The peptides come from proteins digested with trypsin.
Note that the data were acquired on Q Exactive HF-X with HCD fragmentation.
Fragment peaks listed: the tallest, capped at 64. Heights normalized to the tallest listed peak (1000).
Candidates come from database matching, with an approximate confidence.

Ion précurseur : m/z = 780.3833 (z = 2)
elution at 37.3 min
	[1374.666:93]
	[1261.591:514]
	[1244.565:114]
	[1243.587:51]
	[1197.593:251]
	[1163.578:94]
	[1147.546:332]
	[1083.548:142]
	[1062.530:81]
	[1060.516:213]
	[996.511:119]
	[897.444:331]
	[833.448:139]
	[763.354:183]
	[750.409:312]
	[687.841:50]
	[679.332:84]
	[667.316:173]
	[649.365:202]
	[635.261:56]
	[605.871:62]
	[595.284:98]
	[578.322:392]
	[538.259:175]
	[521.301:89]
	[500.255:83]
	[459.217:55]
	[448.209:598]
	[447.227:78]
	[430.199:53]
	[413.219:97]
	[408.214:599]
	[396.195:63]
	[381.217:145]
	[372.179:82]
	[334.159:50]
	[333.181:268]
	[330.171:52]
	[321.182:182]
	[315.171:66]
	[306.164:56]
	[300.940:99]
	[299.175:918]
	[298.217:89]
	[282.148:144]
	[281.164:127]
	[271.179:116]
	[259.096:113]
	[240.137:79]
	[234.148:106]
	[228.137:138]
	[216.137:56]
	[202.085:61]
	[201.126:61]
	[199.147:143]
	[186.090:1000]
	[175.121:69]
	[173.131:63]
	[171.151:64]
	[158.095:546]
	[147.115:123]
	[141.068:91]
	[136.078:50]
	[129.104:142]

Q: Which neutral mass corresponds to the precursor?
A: 1558.752 Da; that is (m/z − 1.00728) times 2.

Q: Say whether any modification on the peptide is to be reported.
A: Yes. To be listed: oxidation on M7.

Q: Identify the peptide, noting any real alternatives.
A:
  NALNSYM[Oxidation]TAGISSSK, 0.99

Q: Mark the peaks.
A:
* 129.104 = y1-H2O
* 136.078 = immonium Y
* 147.115 = y1
* 158.095 = a2
* 173.131 = internal-IS-CO
* 186.090 = b2
* 201.126 = internal-IS
* 202.085 = internal-NS
* 216.137 = y2-H2O
* 228.137 = internal-LN
* 234.148 = y2
* 271.179 = a3
* 281.164 = b3-H2O
* 282.148 = b3-NH3
* 299.175 = b3
* 315.171 = internal-LNS
* 321.182 = y3
* 396.195 = b4-NH3
* 408.214 = y4
* 413.219 = b4
* 500.255 = b5
* 521.301 = y5
* 578.322 = y6
* 649.365 = y7
* 679.332 = y13-NH3^2
* 687.841 = y13^2
* 750.409 = y8
* 833.448 = y9-CH4SO
* 897.444 = y9
* 996.511 = y10-CH4SO
* 1060.516 = y10
* 1083.548 = y11-CH4SO
* 1147.546 = y11
* 1197.593 = y12-CH4SO
* 1243.587 = y12-H2O
* 1244.565 = y12-NH3
* 1261.591 = y12
* 1374.666 = y13

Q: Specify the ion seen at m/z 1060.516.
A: The peak at m/z 1060.516 is y10: the last 10 residues (YMTAGISSSK), charge 1+.

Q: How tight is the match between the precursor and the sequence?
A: Error +14.3 ppm vs. calculated m/z 780.3721.

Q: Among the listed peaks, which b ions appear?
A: b2, b3, b4 and b5.

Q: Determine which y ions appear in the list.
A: y1, y2, y3, y4, y5, y6, y7, y8, y9, y10, y11, y12 and y13.